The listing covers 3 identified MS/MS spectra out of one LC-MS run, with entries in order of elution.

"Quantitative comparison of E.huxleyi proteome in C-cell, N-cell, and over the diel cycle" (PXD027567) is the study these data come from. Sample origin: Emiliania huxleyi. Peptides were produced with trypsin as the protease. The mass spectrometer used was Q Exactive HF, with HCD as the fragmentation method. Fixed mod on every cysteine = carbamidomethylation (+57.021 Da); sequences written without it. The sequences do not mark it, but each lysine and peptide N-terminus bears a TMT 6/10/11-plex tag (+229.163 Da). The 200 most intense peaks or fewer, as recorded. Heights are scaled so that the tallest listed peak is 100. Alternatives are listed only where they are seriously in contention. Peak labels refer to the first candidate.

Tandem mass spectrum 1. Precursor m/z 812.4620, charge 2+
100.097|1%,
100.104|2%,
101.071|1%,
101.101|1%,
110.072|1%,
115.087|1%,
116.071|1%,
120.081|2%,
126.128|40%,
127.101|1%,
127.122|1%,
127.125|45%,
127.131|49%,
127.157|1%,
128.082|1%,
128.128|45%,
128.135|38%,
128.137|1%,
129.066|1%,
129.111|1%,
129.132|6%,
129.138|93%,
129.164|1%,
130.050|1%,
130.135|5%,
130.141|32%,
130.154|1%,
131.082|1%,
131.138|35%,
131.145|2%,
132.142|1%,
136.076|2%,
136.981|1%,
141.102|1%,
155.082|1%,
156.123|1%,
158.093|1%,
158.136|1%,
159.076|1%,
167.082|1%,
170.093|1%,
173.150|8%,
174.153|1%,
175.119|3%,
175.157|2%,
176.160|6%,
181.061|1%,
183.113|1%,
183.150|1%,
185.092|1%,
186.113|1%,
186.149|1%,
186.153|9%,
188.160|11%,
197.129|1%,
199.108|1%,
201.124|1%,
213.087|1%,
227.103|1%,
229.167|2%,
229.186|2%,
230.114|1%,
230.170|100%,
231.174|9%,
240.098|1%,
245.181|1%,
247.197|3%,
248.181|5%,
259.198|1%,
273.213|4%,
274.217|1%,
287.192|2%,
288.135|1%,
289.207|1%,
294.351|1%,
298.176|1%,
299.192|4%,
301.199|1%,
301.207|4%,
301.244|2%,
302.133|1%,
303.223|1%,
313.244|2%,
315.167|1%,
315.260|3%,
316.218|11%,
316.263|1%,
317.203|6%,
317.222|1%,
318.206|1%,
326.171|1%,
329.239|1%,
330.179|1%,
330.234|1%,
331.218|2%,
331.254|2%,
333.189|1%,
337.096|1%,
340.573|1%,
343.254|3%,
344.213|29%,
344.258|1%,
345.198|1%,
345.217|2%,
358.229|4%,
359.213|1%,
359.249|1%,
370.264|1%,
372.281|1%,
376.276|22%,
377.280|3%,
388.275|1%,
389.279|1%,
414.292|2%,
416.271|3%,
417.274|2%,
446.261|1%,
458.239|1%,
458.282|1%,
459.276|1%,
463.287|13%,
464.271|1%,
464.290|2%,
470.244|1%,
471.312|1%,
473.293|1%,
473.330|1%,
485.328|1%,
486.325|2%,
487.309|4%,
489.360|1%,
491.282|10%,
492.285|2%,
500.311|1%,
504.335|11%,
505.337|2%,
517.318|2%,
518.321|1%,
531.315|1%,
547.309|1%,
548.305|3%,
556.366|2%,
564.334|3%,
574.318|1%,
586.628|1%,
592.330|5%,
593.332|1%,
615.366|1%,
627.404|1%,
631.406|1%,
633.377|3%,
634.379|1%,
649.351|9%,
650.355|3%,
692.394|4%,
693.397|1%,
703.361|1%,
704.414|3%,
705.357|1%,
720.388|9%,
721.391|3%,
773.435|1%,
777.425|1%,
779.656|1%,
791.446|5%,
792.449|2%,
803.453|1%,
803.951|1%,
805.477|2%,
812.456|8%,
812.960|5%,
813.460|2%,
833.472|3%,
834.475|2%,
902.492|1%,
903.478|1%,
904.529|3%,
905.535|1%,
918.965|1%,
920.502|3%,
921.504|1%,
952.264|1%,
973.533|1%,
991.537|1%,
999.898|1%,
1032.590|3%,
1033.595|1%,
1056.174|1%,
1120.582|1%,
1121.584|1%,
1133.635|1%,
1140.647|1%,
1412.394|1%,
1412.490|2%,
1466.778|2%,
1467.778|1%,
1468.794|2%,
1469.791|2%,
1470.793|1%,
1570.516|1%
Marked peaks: 101.07: immonium Q, 120.08: immonium F, 126.13: reporter ion, 127.12: reporter ion, 127.13: reporter ion, 127.13: reporter ion, 128.13: reporter ion, 128.14: reporter ion, 128.14: reporter ion, 129.07: int GA, 129.13: reporter ion, 129.14: reporter ion, 130.14: reporter ion, 130.14: reporter ion, 131.08: int TG-CO, 131.14: reporter ion, 131.15: reporter ion, 132.14: reporter ion isotope, 159.08: int TG, 183.11: int LS-H2O, 201.12: int LS, 230.11: int TGA, 230.17: intact tag, 231.17: intact tag isotope, 316.22: a1, 317.22: a1 isotope, 344.21: b1, 345.22: b1 isotope, 359.25: y1-NH3, 376.28: y1, 377.28: y1 isotope, 463.29: a2, 464.29: a2 isotope, 486.33: y2-H2O, 487.31: y2-NH3, 491.28: b2, 492.29: b2 isotope, 504.34: y2, 505.34: y2 isotope, 564.33: a3, 574.32: b3-H2O, 592.33: b3, 593.33: b3 isotope, 615.37: y3-H2O, 633.38: y3, 634.38: y3 isotope, 649.35: b4, 650.36: b4 isotope, 692.39: a5, 693.40: a5 isotope, 703.36: b5-NH3, 704.41: y4, 720.39: b5, 721.39: b5 isotope, 773.44: y5-H2O, 791.45: y5, 792.45: y5 isotope, 803.45: prec-H2O²⁺, 803.95: prec-NH3²⁺, 805.48: a6, 812.46: prec²⁺, 812.96: prec²⁺ isotope, 813.46: prec²⁺ 2nd isotope, 833.47: b6, 834.48: b6 isotope, 902.49: b7-H2O, 903.48: b7-NH3, 904.53: y6, 905.54: y6 isotope, 920.50: b7, 921.50: b7 isotope, 973.53: b8-H2O, 991.54: b8, 1032.59: y8, 1033.60: y8 isotope, 1120.58: b9, 1121.58: b9 isotope, 1133.64: y9
Candidate peptides: {"NFTGALSAEQK": "firm, 99%"}
Measured neutral mass: 1622.909 Da | Cleavage: one end was not made by the enzyme

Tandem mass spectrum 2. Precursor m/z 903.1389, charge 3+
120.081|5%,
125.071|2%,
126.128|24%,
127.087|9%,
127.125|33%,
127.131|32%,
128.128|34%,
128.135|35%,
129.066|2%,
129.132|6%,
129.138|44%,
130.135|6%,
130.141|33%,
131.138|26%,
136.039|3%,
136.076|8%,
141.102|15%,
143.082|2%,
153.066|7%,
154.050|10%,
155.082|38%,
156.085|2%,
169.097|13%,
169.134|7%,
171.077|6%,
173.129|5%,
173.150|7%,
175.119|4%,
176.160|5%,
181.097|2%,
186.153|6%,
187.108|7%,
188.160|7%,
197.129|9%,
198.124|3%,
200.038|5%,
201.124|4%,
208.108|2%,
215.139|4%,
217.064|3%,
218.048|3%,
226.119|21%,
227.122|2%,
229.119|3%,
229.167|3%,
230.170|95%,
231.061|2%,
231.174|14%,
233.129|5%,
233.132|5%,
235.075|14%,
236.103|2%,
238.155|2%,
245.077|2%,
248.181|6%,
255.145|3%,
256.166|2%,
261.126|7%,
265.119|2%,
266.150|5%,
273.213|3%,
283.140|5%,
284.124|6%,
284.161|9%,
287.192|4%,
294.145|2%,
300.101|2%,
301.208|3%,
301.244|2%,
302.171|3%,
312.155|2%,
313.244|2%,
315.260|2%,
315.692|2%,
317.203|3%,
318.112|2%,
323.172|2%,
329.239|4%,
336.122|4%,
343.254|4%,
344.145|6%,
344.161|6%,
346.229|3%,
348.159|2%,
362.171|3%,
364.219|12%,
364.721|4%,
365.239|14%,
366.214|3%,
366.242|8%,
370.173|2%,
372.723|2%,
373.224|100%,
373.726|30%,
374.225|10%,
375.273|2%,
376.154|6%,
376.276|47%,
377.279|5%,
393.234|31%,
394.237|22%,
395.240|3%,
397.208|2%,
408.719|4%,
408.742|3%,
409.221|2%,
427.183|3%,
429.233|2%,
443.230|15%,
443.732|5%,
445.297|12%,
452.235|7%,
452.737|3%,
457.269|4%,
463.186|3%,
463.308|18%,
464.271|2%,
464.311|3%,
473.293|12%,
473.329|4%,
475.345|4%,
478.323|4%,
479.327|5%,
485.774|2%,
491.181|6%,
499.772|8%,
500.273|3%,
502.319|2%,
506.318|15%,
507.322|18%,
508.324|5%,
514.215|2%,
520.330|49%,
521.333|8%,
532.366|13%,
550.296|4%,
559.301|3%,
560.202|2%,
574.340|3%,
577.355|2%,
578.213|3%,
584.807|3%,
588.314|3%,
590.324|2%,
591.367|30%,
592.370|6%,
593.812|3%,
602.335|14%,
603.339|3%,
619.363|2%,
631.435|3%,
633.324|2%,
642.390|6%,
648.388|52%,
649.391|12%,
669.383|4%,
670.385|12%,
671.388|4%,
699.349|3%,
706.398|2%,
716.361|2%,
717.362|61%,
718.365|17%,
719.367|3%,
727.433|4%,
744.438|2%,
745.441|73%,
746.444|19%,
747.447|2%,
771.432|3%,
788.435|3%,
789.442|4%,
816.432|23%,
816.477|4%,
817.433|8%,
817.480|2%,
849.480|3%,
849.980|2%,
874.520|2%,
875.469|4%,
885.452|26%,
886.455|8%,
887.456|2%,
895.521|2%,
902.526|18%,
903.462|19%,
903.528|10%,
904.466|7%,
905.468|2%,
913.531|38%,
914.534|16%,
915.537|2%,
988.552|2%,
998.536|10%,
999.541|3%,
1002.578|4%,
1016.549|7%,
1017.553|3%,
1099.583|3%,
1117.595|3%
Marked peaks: 126.13: reporter ion, 127.09: int PG-CO, 127.13: reporter ion, 127.13: reporter ion, 128.13: reporter ion, 128.14: reporter ion, 129.07: int GA, 129.13: reporter ion, 129.14: reporter ion, 130.14: reporter ion, 130.14: reporter ion, 131.14: reporter ion, 141.10: int PA-CO, 155.08: int PG, 156.09: int PG isotope, 169.10: int PA, 169.13: int VP-CO, 173.13: int SL-CO, 187.11: int SV, 197.13: int VP, 201.12: int SL, 215.14: int LT, 217.06: int SM[+15.9949]-H2O, 226.12: int APG, 227.12: int APG isotope, 229.12: int VE, 230.17: intact tag, 231.06: int DD, 231.17: intact tag isotope, 233.13: int M[+15.9949]L-CO, 235.08: int SM[+15.9949], 245.08: int ED, 261.13: int M[+15.9949]L, 266.15: int PAP, 283.14: int PGAG, 284.16: int SLT-H2O, 287.19: b1, 302.17: int SLT, 312.16: int DVP, 315.69: y5-H2O²⁺, 318.11: int TSM[+15.9949]-H2O, 323.17: int PAPG, 336.12: int TSM[+15.9949], 344.15: int VED, 346.23: a2, 348.16: int SM[+15.9949]L, 364.22: y6-H2O²⁺, 364.72: y6-H2O²⁺ isotope, 370.17: int PGAGS, 373.22: y6²⁺, 373.73: y6²⁺ isotope, 374.23: y6²⁺ 2nd isotope, 376.15: int M[+15.9949]LD, 376.28: y1, 377.28: y1 isotope, 408.74: y7²⁺, 427.18: int DDVP, 445.30: a3, 457.27: y8²⁺, 463.19: int SM[+15.9949]LD, 463.31: y2, 464.31: y2 isotope, 473.29: b3, 491.18: int M[+15.9949]LDD, 502.32: y3-H2O, 520.33: y3, 521.33: y3 isotope, 574.34: y4-NH3, 591.37: y4, 592.37: y4 isotope, 602.34: b4, 603.34: b4 isotope, 648.39: y5, 649.39: y5 isotope, 699.35: b5-H2O, 717.36: b5, 718.37: b5 isotope, 719.37: b5 2nd isotope, 727.43: y6-H2O, 745.44: y6, 746.44: y6 isotope, 747.45: y6 2nd isotope, 788.44: a6, 789.44: a6 isotope, 816.43: b6, 816.48: y7, 817.43: b6 isotope, 817.48: y7 isotope, 885.45: b7-H2O, 886.46: b7-H2O isotope, 887.46: b7-H2O 2nd isotope, 895.52: y8-H2O, 913.53: y8, 914.53: y8 isotope, 915.54: y8 2nd isotope, 988.55: a8, 998.54: b8-H2O, 999.54: b8-H2O isotope, 1016.55: b8, 1017.55: b8 isotope, 1099.58: b9-H2O, 1117.60: b9
Candidate peptides: {"GSVEDVSLTSM[+15.9949]LDDVPAPGAGSK picked at isotope +1": "firm, 99%"}
Measured neutral mass: 2706.395 Da (M+1 peak)

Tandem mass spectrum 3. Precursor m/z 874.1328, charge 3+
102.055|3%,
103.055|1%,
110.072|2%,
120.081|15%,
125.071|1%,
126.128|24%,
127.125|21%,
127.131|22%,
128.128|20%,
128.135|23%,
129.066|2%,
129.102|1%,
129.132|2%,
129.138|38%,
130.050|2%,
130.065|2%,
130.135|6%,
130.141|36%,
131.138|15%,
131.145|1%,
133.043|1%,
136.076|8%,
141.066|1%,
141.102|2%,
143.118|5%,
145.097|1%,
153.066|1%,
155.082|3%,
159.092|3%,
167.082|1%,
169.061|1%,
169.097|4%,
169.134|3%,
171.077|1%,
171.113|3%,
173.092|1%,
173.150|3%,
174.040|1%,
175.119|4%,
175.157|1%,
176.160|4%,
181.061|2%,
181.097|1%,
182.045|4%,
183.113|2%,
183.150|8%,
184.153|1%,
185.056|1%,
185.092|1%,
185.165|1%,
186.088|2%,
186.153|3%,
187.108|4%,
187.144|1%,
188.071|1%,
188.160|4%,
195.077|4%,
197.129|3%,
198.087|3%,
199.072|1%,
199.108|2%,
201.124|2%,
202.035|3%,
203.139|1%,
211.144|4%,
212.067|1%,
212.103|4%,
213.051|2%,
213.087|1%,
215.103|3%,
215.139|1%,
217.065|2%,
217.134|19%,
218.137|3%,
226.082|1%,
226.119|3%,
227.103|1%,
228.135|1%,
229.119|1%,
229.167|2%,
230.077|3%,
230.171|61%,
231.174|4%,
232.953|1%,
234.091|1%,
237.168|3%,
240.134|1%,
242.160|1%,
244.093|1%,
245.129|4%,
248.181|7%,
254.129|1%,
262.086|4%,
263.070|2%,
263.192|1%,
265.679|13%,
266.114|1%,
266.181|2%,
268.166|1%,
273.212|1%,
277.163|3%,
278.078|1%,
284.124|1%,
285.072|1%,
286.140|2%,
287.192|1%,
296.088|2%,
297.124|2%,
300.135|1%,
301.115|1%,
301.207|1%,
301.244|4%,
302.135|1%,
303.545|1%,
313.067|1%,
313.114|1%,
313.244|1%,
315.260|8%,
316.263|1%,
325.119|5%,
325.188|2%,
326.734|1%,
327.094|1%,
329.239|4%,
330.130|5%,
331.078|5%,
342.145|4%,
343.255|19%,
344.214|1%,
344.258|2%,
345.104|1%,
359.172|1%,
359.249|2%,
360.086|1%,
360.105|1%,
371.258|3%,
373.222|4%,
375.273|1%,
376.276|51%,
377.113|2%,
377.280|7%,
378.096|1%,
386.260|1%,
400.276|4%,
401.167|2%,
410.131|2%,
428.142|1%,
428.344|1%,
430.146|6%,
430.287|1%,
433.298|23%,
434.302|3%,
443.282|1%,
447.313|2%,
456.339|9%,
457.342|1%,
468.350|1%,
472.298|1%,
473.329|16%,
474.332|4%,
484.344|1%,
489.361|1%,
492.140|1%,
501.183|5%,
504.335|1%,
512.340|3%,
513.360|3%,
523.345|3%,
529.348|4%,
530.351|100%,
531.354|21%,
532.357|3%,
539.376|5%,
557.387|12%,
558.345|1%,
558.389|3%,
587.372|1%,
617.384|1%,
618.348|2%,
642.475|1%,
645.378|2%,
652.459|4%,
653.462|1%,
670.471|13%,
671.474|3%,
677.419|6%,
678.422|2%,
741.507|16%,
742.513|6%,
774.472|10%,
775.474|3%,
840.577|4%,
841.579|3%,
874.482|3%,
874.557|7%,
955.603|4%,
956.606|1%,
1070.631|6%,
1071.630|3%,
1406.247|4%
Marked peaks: 120.08: immonium F, 126.13: reporter ion, 127.13: reporter ion, 127.13: reporter ion, 128.13: reporter ion, 128.14: reporter ion, 129.13: reporter ion, 129.14: reporter ion, 130.14: reporter ion, 130.14: reporter ion, 131.14: reporter ion, 131.15: reporter ion, 143.12: int AV-CO, 155.08: int PG, 171.11: int AV, 186.09: int AN, 187.11: int VD-CO, 187.14: int IT-CO, 197.13: int IT-H2O, 212.10: int NP, 215.10: int VD, 215.14: int IT, 217.13: int PF-CO, 218.14: int PF-CO isotope, 230.08: int ND, 230.17: intact tag, 231.17: intact tag isotope, 234.09: int M[+15.9949]N-CO, 245.13: int PF, 262.09: int M[+15.9949]N, 263.07: int DM[+15.9949], 265.68: y3²⁺, 266.18: y3²⁺ isotope, 286.14: int AVD, 301.12: int AND, 315.26: a1, 316.26: a1 isotope, 330.13: int VDD, 343.26: b1, 344.26: b1 isotope, 345.10: int NDD, 359.17: int NPF, 359.25: y1-NH3, 376.28: y1, 377.11: int DM[+15.9949]N, 377.28: y1 isotope, 378.10: int DDM[+15.9949], 401.17: int AVDD, 428.34: a2, 433.30: y2, 434.30: y2 isotope, 456.34: b2, 457.34: b2 isotope, 492.14: int NDDM[+15.9949], 512.34: y3-H2O, 530.35: y3, 531.35: y3 isotope, 532.36: y3 2nd isotope, 539.38: b3-H2O, 557.39: b3, 558.39: b3 isotope, 642.48: a4, 652.46: b4-H2O, 653.46: b4-H2O isotope, 670.47: b4, 671.47: b4 isotope, 677.42: y4, 678.42: y4 isotope, 741.51: b5, 742.51: b5 isotope, 774.47: y5, 775.47: y5 isotope, 840.58: b6, 841.58: b6 isotope, 955.60: b7, 956.61: b7 isotope, 1070.63: b8, 1071.63: b8 isotope
Candidate peptides: {"IITLAVDDVANDDM[+15.9949]NPFPGK picked at isotope +1": "firm, 99%"}
Measured neutral mass: 2619.377 Da (M+1 peak)